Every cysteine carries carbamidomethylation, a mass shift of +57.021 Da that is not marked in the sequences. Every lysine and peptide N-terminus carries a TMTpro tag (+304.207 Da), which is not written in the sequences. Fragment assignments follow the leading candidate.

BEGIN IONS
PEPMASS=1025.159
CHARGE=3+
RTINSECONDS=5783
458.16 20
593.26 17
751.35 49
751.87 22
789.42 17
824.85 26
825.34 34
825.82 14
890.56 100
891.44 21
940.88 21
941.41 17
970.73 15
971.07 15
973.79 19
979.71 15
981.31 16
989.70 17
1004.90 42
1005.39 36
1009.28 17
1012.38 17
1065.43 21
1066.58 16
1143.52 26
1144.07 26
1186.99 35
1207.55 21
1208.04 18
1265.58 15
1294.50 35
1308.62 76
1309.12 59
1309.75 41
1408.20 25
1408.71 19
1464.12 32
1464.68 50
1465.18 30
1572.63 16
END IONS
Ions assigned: 458.16 y4; 1065.43 y9; 1294.50 y11; 1572.63 y13; 593.26 b8++; 751.35 b11++; 825.34 b12++; 890.56 b13++; 940.88 b14++; 1004.90 b15++; 1143.52 b17++; 1207.55 b18++; 1265.58 b19++; 1308.62 b20++; 1464.68 b23++; 1066.58 y9 isotope
Rank 1: FHLGEPEASTQFMTQNYQDSPTLQ (90%)
Modified residues: only the fixed ones
Protein match: Phosphatidylethanolamine binding protein 4 (PEBP4, F6S0N0)
Position in protein: 184-207
Specificity: one end was not made by the enzyme
Order not fixed by the main ion series: F1-A8, S9-Q11, N16-Y17, P21-L23

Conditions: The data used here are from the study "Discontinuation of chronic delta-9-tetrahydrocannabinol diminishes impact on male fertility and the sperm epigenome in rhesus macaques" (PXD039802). The sample comes from Macaca mulatta. Seminal fluid proteins digested on S-Trap micro with trypsin, labelled with TMTpro 18-plex in two plexes with pooled references; 2D reversed-phase fractionation (20 fractions), 140-min LC, Orbitrap Fusion SPS-MS3. The sample: run type: fraction series; material: seminal fluid; mixed conditions: pre-THC, moderate THC, heavy THC and post-discontinuation samples plus pooled reference. The protein sample was treated with trypsin for digestion. Acquisition instrument: Orbitrap Fusion. Fragment tolerance: 0.5 m/z.